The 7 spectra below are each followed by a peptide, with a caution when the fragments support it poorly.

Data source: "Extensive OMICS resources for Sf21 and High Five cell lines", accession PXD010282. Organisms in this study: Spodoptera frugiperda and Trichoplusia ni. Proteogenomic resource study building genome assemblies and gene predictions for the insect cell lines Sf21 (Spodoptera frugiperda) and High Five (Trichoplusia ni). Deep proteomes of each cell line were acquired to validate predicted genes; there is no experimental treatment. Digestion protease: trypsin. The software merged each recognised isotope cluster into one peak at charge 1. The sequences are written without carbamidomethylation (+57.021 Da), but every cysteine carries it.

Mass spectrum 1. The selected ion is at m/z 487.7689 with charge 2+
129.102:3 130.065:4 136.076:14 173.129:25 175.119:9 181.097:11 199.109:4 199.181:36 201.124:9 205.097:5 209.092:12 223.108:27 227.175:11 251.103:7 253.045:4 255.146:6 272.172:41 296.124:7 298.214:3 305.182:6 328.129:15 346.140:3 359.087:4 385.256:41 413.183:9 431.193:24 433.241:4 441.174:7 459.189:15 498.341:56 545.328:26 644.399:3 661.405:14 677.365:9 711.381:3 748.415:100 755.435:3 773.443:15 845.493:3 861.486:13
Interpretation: EPSYLLPR
Estimated probability: 0.98
Other possibilities: -
Ions assigned:
175.119 y1
272.172 y2
385.256 y3
498.341 y4
661.405 y5
845.493 y7
255.146 y2-17
209.092 b2-18
296.124 b3-18
459.189 b4-18
199.109 a2
136.076 Y immonium

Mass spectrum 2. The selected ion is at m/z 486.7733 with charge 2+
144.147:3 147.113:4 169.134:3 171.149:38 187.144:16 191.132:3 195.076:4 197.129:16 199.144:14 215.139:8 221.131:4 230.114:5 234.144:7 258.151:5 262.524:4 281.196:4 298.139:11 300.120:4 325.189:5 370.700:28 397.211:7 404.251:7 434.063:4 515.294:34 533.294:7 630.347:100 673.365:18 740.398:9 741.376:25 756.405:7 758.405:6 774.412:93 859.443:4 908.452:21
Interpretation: LTQPEAVSK
Estimated probability: 0.99
Other possibilities: -
Ions assigned:
147.113 y1
234.144 y2
404.251 y4
533.294 y5
630.347 y6
758.405 y7
215.139 b2
740.398 y7-18
741.376 y7-17
370.700 y7-18^2+
197.129 b2-18
325.189 b3-18
187.144 a2
230.114 TQ internal
298.139 PEA internal
397.211 PEAV internal

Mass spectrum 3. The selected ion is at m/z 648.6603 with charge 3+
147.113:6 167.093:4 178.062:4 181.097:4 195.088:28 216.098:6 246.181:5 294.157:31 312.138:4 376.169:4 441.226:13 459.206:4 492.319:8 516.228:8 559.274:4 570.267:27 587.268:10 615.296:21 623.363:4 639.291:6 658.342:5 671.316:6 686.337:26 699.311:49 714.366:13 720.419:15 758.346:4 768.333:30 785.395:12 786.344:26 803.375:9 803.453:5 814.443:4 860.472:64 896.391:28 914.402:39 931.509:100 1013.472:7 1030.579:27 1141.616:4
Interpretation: MSPTGVILNDSHAEVFAR
Estimated probability: 0.25
Other possibilities: -
Ions assigned:
1013.472 y9-18

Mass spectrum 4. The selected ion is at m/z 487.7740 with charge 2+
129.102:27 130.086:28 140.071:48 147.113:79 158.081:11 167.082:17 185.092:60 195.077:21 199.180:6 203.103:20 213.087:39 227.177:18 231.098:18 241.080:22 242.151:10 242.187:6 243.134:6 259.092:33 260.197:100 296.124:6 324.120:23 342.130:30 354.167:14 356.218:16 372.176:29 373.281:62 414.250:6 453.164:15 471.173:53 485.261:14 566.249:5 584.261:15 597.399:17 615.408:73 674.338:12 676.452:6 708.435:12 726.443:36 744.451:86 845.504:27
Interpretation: ETEELLLK
Estimated probability: 0.95
Other possibilities: -
Ions assigned:
147.113 y1
260.197 y2
373.281 y3
615.408 y5
744.451 y6
845.504 y7
231.098 b2
129.102 y1-18
130.086 y1-17
242.187 y2-18
597.399 y5-18
726.443 y6-18
414.250 y7-18^2+
213.087 b2-18
342.130 b3-18
471.173 b4-18
584.261 b5-18
203.103 a2
199.180 LL-28 internal
227.177 LL internal
241.080 EE-18 internal
243.134 EL internal
259.092 EE internal
354.167 EEL-18 internal
356.218 ELL internal
372.176 EEL internal
485.261 EELL internal

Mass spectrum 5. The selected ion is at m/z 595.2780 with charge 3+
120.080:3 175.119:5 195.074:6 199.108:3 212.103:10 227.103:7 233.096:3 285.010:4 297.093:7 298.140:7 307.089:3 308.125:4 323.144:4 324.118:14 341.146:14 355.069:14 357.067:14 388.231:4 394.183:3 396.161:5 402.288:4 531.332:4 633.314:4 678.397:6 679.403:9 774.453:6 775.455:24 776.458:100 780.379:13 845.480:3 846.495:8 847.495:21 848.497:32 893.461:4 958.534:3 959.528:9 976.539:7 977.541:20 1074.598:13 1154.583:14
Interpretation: no reliable match

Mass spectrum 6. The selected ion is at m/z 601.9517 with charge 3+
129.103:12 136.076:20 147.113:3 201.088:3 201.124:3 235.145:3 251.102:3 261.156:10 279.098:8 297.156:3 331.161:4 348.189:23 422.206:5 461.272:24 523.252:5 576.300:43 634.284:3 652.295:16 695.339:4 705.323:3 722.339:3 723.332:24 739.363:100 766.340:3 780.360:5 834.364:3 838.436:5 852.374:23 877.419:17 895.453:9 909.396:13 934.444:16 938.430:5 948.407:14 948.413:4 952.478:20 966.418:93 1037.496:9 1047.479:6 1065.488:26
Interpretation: not identified

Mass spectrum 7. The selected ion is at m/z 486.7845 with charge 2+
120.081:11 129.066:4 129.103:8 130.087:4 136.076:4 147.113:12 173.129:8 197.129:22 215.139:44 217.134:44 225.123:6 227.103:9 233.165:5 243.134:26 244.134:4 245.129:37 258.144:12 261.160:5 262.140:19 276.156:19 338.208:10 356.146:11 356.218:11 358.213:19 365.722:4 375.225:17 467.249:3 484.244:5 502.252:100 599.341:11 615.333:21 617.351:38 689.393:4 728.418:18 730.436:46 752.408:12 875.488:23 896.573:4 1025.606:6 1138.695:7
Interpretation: ELIELLDK
Estimated probability: 0.60
Other possibilities: EILELLDK (0.20)
Ions assigned for the leading candidate:
147.113 y1
262.140 y2
375.225 y3
617.351 y5
730.436 y6
365.722 y6^2+
243.134 b2
356.218 b3
129.103 y1-18
130.087 y1-17
599.341 y5-18
225.123 b2-18
338.208 b3-18
467.249 b4-18
215.139 a2